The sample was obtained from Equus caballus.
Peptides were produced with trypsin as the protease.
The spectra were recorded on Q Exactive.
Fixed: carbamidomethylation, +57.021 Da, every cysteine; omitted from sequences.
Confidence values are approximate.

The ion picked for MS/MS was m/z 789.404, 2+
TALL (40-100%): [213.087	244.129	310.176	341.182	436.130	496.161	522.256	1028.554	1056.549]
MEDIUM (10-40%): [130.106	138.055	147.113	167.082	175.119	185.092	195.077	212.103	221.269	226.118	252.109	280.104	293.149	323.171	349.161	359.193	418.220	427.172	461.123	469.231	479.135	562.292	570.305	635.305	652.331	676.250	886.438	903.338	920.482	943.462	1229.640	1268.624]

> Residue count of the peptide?
Residues: 13.

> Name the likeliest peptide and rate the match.
1. PNHFRPHGLPDKY (confident)

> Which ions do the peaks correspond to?
b2-NH3 = 195.077, b2 = 212.103, y2-NH3 = 293.149, y2 = 310.176, internal PDK = 341.182, b3 = 349.161, y4 = 522.256, b5-NH3 = 635.305, b5 = 652.331, b7 = 886.438, b8 = 943.462, a9 = 1028.554, b9 = 1056.549, y10 = 1229.640, b11 = 1268.624

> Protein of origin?
Serum amyloid A protein (SAA1, P19857), residues 98 to 110 (shared; other genes: 5).

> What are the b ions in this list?
b2, b3, b5, b7, b8, b9 and b11.

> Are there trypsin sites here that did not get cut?
Yes; the enzyme missed 1, after K12.

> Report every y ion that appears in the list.
y2, y4 and y10.